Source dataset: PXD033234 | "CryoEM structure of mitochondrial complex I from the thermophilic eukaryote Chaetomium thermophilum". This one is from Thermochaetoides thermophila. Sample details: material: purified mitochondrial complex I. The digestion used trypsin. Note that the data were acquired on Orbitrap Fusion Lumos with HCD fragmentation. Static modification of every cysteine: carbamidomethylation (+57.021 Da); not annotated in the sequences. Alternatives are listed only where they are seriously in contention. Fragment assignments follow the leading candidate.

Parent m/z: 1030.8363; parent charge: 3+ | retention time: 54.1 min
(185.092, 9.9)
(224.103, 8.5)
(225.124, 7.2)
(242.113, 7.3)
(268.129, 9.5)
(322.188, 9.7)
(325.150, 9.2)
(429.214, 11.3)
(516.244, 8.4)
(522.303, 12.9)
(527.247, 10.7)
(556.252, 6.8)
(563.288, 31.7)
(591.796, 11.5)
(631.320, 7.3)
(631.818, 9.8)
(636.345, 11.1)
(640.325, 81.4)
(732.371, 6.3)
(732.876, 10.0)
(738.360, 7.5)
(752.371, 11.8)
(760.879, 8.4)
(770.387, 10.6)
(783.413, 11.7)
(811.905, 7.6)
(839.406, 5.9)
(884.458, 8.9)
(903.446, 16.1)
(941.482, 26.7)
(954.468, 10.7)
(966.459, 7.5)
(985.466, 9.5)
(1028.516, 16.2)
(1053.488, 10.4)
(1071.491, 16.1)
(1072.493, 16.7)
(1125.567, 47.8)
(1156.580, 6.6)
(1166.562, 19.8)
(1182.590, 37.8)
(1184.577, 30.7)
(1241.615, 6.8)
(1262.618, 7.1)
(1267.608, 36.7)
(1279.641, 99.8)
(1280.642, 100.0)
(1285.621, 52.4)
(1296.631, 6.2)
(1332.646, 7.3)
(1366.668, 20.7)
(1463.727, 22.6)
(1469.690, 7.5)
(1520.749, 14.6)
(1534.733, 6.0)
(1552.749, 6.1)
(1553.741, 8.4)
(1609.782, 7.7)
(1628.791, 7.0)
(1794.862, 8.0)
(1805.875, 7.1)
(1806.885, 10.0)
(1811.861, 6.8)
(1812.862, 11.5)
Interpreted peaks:
185.092	int(SP)
224.103	int(GPS-18)
225.124	b2-18
242.113	int(GPS)
322.188	y2
429.214	b3
516.244	b4
522.303	y4
527.247	b9-18^2
556.252	int(PFSHS)
563.288	y10^2
591.796	y11^2
631.320	y12-18^2
631.818	y12-17^2
636.345	y5
640.325	y12^2
732.371	y14^2
732.876	y14^2+i
752.371	y15-17^2
760.879	y15^2
783.413	y6
884.458	y7
903.446	y18^2
941.482	y8
1028.516	y9
1053.488	b9-18
1071.491	b9
1072.493	b9+i
1125.567	y10
1156.580	a10
1166.562	b10-18
1182.590	y11
1184.577	b10
1262.618	y12-17
1267.608	b11-18
1279.641	y12
1280.642	y12+i
1285.621	b11
1366.668	y13
1463.727	y14
1469.690	b13
1520.749	y15
1552.749	b14-18
1553.741	b14-18+i
1805.875	y18
1806.885	y18+i
1811.861	b17
1812.862	b17+i
Candidate: [Acetyl]-SLWSPFSHSITPSTGPSPGPSGTFNSLFR, almost certain
Elemental formula: C141H204N36O43
Theoretical neutral mass: 3089.4883 Da
Matched intensity: 88%
Bond coverage: 19 of 28
Observed mass: 3089.487 Da
Order not shown by the fragments: S1-W3, P5-S9, P12-S13, S26-L27, F28-R29